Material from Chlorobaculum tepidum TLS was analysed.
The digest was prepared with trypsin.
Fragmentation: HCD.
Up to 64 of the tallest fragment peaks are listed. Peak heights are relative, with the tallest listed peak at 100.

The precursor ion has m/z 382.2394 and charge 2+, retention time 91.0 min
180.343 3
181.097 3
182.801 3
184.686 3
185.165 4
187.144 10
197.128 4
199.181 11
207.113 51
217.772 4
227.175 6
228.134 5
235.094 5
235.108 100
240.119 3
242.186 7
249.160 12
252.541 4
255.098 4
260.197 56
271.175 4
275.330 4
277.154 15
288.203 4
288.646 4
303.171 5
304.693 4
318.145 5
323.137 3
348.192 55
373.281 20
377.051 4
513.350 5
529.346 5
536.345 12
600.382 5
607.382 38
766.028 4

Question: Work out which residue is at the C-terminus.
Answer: Lysine, i.e. K.

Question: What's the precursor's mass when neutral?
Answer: Multiplying (m/z − 1.00728) by 2 gives a neutral mass of 762.464 Da.

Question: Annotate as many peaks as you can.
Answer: y2 at 260.20; y3 at 373.28; y4 at 536.35; y5 at 607.38; b3 at 228.13; y2-H2O at 242.19; internal-AYL at 348.19

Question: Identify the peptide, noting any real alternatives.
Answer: GVAYLLK
P(correct): 0.98

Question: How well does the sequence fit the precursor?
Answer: The calculated value is m/z 382.2393, and the resulting error is +0.4 ppm.

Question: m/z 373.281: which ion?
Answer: What appears at m/z 373.281 is y3, namely the last 3 residues (LLK), charge 1+.

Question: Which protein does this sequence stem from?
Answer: Dihydrolipoyl dehydrogenase (lpd, Q8KCW2), residues 103 to 109.

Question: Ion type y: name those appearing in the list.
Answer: y2, y3, y4 and y5.